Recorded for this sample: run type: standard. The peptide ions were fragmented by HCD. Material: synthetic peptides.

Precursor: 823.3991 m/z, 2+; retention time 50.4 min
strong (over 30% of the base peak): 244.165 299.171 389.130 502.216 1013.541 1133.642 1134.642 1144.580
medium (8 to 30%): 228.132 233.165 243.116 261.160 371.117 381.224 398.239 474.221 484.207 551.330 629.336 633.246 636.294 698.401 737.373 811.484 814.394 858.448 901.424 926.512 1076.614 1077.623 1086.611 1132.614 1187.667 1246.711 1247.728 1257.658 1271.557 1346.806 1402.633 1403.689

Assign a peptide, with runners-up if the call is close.
1. GDTDIMSDLFGLHPK 99%

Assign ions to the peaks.
1144.580: y10 | 1013.541: y9 | 389.130: b4 | 502.216: b5 | 244.165: y2 | 814.394: prec-H2O++ | 551.330: y5 | 381.224: y3 | 474.221: a5 | 737.373: y13++ | 261.160: int LF | 926.512: y8 | 698.401: y6 | 371.117: b4-H2O | 1402.633: b13 | 811.484: y7 | 629.336: y11++ | 1257.658: y11 | 484.207: b5-H2O | 233.165: int LF-CO

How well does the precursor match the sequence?
Error +1.1 ppm vs. calculated m/z 823.3982.